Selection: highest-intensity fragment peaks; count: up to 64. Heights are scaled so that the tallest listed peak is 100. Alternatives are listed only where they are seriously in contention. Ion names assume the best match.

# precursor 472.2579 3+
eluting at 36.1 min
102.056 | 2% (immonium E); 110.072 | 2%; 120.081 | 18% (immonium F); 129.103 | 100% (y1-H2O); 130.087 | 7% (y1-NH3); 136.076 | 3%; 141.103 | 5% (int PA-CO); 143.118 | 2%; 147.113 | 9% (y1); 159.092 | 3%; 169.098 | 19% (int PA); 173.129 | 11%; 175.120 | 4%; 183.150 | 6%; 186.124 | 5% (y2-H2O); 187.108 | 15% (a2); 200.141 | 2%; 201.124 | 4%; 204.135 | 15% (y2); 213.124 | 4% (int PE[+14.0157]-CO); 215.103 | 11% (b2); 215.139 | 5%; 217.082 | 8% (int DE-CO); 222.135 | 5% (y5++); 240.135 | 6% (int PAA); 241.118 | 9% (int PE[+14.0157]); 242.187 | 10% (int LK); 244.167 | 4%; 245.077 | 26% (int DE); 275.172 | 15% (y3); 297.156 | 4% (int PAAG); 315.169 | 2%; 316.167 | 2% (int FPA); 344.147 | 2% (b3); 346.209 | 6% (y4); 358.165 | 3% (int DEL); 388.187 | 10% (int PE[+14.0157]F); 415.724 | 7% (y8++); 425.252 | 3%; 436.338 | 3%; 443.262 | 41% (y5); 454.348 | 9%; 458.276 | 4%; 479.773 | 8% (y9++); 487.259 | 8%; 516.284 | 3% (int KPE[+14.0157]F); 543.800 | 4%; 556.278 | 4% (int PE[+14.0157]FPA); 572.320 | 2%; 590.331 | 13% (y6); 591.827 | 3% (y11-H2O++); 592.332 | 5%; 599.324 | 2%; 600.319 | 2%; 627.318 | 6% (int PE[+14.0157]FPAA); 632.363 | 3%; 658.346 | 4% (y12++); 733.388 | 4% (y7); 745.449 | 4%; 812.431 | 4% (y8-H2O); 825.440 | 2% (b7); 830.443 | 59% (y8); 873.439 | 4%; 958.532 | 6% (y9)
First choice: VDELKPE[+14.0157]FPAAGK
Chance of being right: 90%
Modifications: methylation on E7; Molecular formula: C65H103N15O20; Share of listed intensity explained: 82%; Backbone bonds with an ion: 12 of 12; Source protein: Uncharacterized protein (FUG_LOCUS179154, A0A2H3H159); Protein positions: 267-279; Species: Gibberella zeae; Neutral mass: 1413.752 Da

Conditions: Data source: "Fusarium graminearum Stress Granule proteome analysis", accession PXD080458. Sample source (organism): Fusarium graminearum. Experimental condition: extract: stress granule-enriched fraction. Peptides were generated by digestion with trypsin. Acquisition was done on Q Exactive.